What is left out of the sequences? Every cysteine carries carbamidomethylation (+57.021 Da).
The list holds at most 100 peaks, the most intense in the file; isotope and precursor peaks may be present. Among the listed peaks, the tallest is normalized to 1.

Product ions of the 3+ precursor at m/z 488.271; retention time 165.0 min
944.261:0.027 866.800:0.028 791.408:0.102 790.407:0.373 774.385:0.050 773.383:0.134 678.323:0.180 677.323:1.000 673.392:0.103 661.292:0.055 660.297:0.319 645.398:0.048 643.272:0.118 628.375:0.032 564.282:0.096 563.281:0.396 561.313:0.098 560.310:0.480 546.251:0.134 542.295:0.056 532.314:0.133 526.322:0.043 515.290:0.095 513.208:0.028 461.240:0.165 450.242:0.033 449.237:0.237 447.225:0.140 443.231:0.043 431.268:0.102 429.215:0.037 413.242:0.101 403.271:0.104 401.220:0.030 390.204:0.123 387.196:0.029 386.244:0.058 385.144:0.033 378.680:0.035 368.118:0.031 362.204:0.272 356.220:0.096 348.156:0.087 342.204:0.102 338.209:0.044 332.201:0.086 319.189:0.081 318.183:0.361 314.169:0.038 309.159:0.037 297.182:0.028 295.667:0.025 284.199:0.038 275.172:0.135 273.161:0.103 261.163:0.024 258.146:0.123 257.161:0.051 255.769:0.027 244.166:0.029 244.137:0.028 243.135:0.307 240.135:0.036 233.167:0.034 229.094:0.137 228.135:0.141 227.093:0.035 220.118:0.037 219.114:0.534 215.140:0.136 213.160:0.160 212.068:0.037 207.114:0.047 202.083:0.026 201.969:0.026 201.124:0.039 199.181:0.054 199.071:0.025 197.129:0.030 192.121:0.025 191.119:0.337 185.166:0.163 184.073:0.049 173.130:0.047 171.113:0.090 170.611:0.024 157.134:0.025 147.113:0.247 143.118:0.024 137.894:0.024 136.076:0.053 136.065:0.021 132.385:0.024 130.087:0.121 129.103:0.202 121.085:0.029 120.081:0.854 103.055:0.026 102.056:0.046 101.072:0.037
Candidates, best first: {"FAVLEILNNSSQK": "very strong"}
Theoretical neutral mass: 1461.7827 Da | Bonds covered: 11 of 12 | Taxon: Homo sapiens | Order not shown by the fragments: F1-A2
Annotated peaks: Imm-Q = 101.072; Imm-E = 102.056; Imm-F = 120.081; Imm-F iso1 = 121.085; y1-H2O = 129.103; y1-NH3 = 130.087; int AV-CO = 143.118; y1 = 147.113; int AV = 171.113; int NS-H2O = 184.073; int VL-CO = 185.166; a2 = 191.119; a2 iso1 = 192.121; int NS = 202.083; int VL = 213.160; int LE-CO = 215.140; b2 = 219.114; b2 iso1 = 220.118; int LN = 228.135; int NN = 229.094; int LE = 243.135; int LE iso1 = 244.137; y2-H2O = 257.161; y2-NH3 = 258.146; y2 = 275.172; int AVL = 284.199; b3 = 318.183; b3 iso1 = 319.189; int LEI-H2O = 338.209; int VLE = 342.204; int LEI = 356.220; y3 = 362.204; y7-NH3++ = 387.196; a4 = 403.271; int AVLE = 413.242; b4 = 431.268; y4 = 449.237; y4 iso1 = 450.242; a5 = 532.314; b5-H2O = 542.295; y5-NH3 = 546.251; b5 = 560.310; b5 iso1 = 561.313; y5 = 563.281; y5 iso1 = 564.282; a6 = 645.398; y6-NH3 = 660.297; b6 = 673.392; y6 = 677.323; y6 iso1 = 678.323; y7-NH3 = 773.383; y7-NH3 iso1 = 774.385; y7 = 790.407; y7 iso1 = 791.408

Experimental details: organism=Homo sapiens. Experimental condition: method: Q Exactive, LC-MS/MS. Enzymatic digestion was performed using trypsin. Acquired with HCD fragmentation.